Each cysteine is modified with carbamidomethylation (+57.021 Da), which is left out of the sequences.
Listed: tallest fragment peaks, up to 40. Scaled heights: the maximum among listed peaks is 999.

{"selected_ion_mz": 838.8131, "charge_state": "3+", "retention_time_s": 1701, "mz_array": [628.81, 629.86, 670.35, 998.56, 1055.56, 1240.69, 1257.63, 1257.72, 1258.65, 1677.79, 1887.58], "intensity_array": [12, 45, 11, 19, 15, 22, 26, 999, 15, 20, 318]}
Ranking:
* QQLKTTRSRTGKTPIRSWEKL 60%
* another sequence or form 40%
Matched peaks:
1240.69 → b11-17
1257.72 → b11

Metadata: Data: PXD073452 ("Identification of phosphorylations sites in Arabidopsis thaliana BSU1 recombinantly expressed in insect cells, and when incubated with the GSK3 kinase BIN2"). The sample is from Arabidopsis thaliana. The protein sample was treated with chymotrypsin for digestion.